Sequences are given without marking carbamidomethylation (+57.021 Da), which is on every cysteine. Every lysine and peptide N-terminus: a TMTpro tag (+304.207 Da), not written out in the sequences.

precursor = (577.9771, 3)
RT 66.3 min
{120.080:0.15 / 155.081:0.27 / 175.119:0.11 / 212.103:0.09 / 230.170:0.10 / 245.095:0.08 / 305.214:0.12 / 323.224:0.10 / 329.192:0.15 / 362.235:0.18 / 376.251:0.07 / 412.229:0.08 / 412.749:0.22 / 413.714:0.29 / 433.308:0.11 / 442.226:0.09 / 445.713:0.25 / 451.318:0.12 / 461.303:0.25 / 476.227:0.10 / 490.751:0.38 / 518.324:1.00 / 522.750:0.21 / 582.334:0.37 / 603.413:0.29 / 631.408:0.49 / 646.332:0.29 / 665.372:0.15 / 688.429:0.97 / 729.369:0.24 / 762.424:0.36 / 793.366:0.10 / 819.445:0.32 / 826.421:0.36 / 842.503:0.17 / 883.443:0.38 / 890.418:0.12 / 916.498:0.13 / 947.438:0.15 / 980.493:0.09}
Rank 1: GVGLGPGPM[Oxidation]GLM[Oxidation]GPR [99%]
Modifications: oxidation on M9 and oxidation on M12
Error: -2.2 ppm
Intensity explained: 81%
Cleavages seen: 12 of 14
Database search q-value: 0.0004
Protein match: Collagen alpha-2(I) chain (COL1A2, P08123)
Taxon: Homo sapiens
Neutral mass: 1730.909 Da
Stretches of unproven order: G10-L11, G13-P14
Identified fragments: 518.324 [b3], 688.429 [b5], 631.408 [b4], 883.443 [y9-CH4SO], 490.751 [y10-CH4SO++], 582.334 [y6-CH4SO], 826.421 [y8-CH4SO], 413.714 [y8-CH4SO++], 646.332 [y6], 603.413 [a4], 155.081 [internal-GP], 461.303 [b2], 445.713 [y8++], 729.369 [y7-CH4SO], 522.750 [y10++], 362.235 [b1], 842.503 [b7], 947.438 [y9], 329.192 [y3], 305.214 [intact tag], 890.418 [y8], 433.308 [a2], 175.119 [y1], 793.366 [y7], 476.227 [y4], 980.493 [y10-CH4SO], 212.103 [internal-GPG], 245.095 [internal-PM[Oxidation]], 412.229 [y4-CH4SO]

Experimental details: organism=Homo sapiens. Peptides were generated by digestion with trypsin. Fragment spectra were generated by HCD and measured on Orbitrap Exploris 480.